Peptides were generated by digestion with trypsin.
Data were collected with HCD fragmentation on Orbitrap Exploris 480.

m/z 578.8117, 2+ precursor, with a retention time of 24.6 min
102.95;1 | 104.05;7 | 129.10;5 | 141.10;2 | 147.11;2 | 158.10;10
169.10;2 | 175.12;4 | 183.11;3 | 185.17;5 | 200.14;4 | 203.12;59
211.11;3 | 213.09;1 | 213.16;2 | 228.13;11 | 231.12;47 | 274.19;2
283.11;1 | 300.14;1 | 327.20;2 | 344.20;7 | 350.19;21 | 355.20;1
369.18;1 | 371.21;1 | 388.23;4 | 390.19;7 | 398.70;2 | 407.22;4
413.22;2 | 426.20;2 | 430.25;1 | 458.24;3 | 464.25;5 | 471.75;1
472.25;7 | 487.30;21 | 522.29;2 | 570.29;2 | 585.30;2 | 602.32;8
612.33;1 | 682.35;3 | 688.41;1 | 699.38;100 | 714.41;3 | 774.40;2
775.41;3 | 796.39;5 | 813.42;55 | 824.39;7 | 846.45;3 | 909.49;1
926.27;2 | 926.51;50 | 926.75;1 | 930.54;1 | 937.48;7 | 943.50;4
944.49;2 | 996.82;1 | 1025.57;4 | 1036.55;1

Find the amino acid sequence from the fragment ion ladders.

Converting the precursor at m/z 578.8117 (2+) to neutral mass gives 1155.609 Da.

y series | from C-terminus | start H2O + H+ (19.018):
y1 175.12: +156.10 = R
y2 274.19: +99.07 = V
y3 388.23: +114.04 = N
y4 487.30: +99.07 = V
y5 602.32: +115.02 = D
y6 699.38: +97.06 = P
y7 813.42: +114.04 = N
y8 926.51: +113.09 = L/I
y9 1025.57: +99.06 = V
Taking the last y ion from MH+ leaves 131.05 = M

b series from the N-terminal end, starting value H+ (1.007):
b2 231.12: +230.11 = a gap (could be M + V, in either order)
b3 344.20: +113.08 = L/I
b4 458.24: +114.04 = N

The peptide in the match is MVINPDVNVR, at 1155.607 Da by calculation. The masses do not tell L from I, so that choice is not read from the ladders.

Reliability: 0.99
What each peak is:
104.05: M immonium
175.12: y1
185.17: int(VI-CO)
200.14: int(IN-CO)
203.12: a2
213.09: int(PD)
213.16: int(VI)
228.13: int(IN)
231.12: b2
274.19: y2
327.20: int(VIN)
344.20: b3
350.19: y6²⁺
371.21: y3-NH3
388.23: y3
398.70: y7-NH3²⁺
407.22: y7²⁺
426.20: int(NPDV)
430.25: a4
458.24: b4
487.30: y4
585.30: y5-NH3
602.32: y5
682.35: y6-NH3
699.38: y6
796.39: y7-NH3
813.42: y7
909.49: y8-NH3
926.51: y8
1025.57: y9